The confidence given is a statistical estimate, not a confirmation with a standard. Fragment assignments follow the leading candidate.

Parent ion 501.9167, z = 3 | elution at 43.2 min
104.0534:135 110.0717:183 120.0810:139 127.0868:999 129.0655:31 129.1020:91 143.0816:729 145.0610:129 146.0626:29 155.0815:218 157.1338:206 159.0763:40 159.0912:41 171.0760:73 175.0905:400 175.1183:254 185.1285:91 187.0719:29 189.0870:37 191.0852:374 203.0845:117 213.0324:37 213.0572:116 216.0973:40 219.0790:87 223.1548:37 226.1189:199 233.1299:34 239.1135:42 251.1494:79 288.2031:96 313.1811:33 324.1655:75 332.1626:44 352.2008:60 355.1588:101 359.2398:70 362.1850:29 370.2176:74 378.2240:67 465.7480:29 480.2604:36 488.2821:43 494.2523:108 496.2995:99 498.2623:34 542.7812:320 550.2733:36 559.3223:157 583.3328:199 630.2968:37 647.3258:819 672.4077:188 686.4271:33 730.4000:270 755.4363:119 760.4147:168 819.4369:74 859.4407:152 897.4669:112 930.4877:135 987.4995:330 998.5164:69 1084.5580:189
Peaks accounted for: 647.33 (y6) | 191.09 (a2) | 175.12 (y1) | 110.07 (immonium H) | 760.41 (y7) | 120.08 (immonium F) | 104.05 (immonium M) | 897.47 (y8) | 219.08 (b2) | 324.17 (y6^2) | 998.52 (y9) | 630.30 (y6-NH3) | 550.27 (y5)
Possible peptides:
- SMSTVTHLPGGNFR (confidence 0.99)
Mods: none; Elemental formula: C64H102N20O20S; Calculated monoisotopic mass: 1502.7300 Da; Error: -1.1 ppm; Bonds covered: 7 of 13; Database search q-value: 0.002; Source protein: Cation-transporting P-type ATPase N-terminal domain-containing protein (DPMN_121501, A0A9D4JTL6); Position in protein: 729-742; Protein's organism: Dreissena polymorpha

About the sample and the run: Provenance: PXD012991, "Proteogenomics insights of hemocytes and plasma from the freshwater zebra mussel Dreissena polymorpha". Sample from Dreissena polymorpha. Protease: trypsin. Instrument of acquisition: Q Exactive.